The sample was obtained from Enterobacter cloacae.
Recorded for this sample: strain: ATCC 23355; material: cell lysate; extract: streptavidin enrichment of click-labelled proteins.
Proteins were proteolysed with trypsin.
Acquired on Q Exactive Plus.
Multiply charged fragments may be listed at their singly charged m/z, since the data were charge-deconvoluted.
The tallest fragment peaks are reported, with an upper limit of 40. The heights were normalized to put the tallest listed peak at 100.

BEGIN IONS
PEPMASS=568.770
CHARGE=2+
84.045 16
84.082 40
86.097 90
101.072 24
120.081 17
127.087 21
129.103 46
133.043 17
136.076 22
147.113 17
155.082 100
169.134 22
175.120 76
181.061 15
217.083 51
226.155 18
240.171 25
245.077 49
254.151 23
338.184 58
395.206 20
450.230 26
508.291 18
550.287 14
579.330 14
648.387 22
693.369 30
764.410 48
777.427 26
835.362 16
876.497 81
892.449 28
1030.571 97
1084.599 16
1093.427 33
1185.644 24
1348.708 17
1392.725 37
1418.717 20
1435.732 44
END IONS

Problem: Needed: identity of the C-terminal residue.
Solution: R = arginine.

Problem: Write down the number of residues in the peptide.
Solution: Peptide length = 10 residues.

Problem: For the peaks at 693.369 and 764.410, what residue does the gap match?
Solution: Peak-to-peak difference 71.041; matches alanine (A), residue mass 71.037.

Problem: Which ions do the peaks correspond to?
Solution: 175.120 is y(1), 338.184 is y(2), 395.206 is y(3), 508.291 is y(4), 579.330 is y(5), 693.369 is y(6), 764.410 is y(7), 245.077 is b(2), 217.083 is a(2), 84.045 is imm. E-18, 86.097 is imm. L/I, 101.072 is imm. Q, 136.076 is imm. Y

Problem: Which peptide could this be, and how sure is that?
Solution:
* DEQANALGYR, 99%

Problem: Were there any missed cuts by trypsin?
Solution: Zero.

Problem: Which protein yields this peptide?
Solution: YjjI family glycine radical enzyme (DN595_21640, A0AB37VDR0), residues 342 to 351; the same sequence is also encoded elsewhere (other genes: 6).

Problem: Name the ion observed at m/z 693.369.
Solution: The ion y(6) accounts for m/z 693.369: the last 6 residues (NALGYR), charge 1+.